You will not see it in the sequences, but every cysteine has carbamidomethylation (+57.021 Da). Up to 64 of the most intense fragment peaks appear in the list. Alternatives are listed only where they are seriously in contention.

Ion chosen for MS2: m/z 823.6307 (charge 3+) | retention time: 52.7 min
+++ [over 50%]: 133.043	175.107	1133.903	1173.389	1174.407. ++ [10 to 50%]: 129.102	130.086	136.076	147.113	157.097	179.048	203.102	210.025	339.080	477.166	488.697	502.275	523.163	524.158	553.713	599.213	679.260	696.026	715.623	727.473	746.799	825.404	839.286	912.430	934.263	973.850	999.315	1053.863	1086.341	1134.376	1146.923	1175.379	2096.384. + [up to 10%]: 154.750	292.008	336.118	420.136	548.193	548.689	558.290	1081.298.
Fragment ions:
179.048	y1 +C
339.080	y2 +C
839.286	y6
999.315	y7 +C
1086.341	y8 +S
1173.389	y9 +S
1053.863	y16^2+
1133.903	y17^2+ +C
203.102	b2 +TT
523.163	b4 +CC
679.260	b5 +R
973.850	b15^2+
175.107	a2
477.166	int. CCR
133.043	Imm-C(cam)
Interpretation: TTCCRPSCCISSCCRPSCC 99%
Molecular formula: C88H149N33O34S8 | Theoretical neutral mass: 2467.8710 Da | Explained intensity: 52% | From protein: Keratin-associated protein 4-3 (KRTAP4-3, Q9BYR4) | Neutral mass: 2467.870 Da

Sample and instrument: organism=Homo sapiens. Sample details: strain: primary erythroid progenitor (CFU-E) cells; material: whole cell lysate; clinical group: healthy donor; treatment: unstimulated, growth factor deprived; method: label-free LC-MS/MS, Q Exactive. Fragmentation was carried out by HCD.